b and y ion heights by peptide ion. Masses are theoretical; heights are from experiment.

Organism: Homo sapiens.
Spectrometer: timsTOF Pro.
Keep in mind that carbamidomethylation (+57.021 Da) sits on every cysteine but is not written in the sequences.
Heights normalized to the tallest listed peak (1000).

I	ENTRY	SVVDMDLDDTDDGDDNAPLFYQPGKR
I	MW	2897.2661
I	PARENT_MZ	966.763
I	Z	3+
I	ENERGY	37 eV
| mz | height | assignment |
| :-: | :-: | :-: |
| 286.176 | 875 | b3 |
| 374.709 | 820 | y6^2+ |
| 401.203 | 539 | b4 |
| 448.243 | 805 | y7^2+ |
| 457.288 | 906 | y4 |
| 532.244 | 742 | b5 |
| 553.311 | 766 | y9^2+ |
| 585.347 | 656 | y5 |
| 647.271 | 391 | b6 |
| 748.410 | 664 | y6 |
| 760.355 | 383 | b7 |
| 789.389 | 1000 | y14^2+ |
| 846.902 | 562 | y15^2+ |
| 875.382 | 383 | b8 |
| 904.416 | 531 | y16^2+ |
| 954.940 | 867 | y17^2+ |
| 990.408 | 445 | b9 |
| 1012.453 | 469 | y18^2+ |
| 1069.967 | 836 | y19^2+ |
| 1105.615 | 570 | y9 |
| 1184.022 | 555 | y21^2+ |
| 1307.056 | 883 | y23^2+ |
| 1356.590 | 367 | y24^2+ |

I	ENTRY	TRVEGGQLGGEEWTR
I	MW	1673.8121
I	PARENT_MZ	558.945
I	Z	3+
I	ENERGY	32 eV
| mz | height | assignment |
| :-: | :-: | :-: |
| 449.741 | 304 | b9^2+ |
| 462.246 | 458 | y3 |
| 486.267 | 374 | b4 |
| 538.262 | 238 | y9^2+ |
| 543.289 | 201 | b5 |
| 591.289 | 1000 | y4 |
| 600.310 | 453 | b6 |
| 720.331 | 304 | y5 |
| 728.369 | 682 | b7 |
| 777.353 | 486 | y6 |
| 834.374 | 360 | y7 |
| 841.453 | 234 | b8 |
| 898.474 | 397 | b9 |
| 947.458 | 374 | y8 |

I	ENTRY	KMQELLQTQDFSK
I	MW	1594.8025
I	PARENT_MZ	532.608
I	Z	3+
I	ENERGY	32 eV
| mz | height | assignment |
| :-: | :-: | :-: |
| 234.145 | 951 | y2 |
| 381.213 | 921 | y3 |
| 496.240 | 608 | y4 |
| 517.244 | 608 | b4 |
| 624.299 | 1000 | y5 |
| 630.328 | 382 | b5 |
| 725.346 | 833 | y6 |
| 725.356 | 667 | b12^2+ |
| 743.412 | 774 | b6 |
| 853.405 | 784 | y7 |
| 972.518 | 843 | b8 |